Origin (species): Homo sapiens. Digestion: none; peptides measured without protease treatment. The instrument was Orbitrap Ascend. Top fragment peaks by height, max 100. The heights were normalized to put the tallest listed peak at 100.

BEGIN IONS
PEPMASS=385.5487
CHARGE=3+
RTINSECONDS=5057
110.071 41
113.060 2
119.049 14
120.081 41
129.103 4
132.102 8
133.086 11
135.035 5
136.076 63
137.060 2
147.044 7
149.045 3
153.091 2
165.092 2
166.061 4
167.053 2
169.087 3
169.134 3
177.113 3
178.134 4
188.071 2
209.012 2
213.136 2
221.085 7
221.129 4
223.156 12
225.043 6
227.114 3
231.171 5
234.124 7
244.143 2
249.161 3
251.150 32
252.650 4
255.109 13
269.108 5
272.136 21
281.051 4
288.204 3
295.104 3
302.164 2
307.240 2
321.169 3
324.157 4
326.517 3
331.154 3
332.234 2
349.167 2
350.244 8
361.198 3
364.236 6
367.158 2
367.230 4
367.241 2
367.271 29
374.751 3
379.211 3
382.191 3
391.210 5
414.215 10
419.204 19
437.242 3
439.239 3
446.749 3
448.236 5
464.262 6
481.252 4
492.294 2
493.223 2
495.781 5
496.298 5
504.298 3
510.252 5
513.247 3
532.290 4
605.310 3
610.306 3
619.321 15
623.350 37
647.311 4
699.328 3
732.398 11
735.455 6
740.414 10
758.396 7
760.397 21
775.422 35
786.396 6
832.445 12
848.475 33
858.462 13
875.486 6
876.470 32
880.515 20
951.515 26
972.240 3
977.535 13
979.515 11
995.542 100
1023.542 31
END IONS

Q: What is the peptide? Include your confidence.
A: DRFLSRTFL (0.99)

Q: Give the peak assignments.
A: 132.102: y1 +L, 623.350: y5, 272.136: b2 +DR, 419.204: b3 +F, 532.290: b4 +L, 619.321: b5 +S, 775.422: b6 +R, 876.470: b7 +T, 1023.542: b8 +F, 255.109: b2-NH3, 758.396: b6-NH3, 379.211: b6-H2O^2+, 858.462: b7-H2O, 244.143: a2, 391.210: a3, 848.475: a7, 995.542: a8, 120.081: imm. F

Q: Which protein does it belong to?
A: EvC complex member EVC (EVC, P57679), residues 185 to 193.

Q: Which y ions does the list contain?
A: y1 and y5.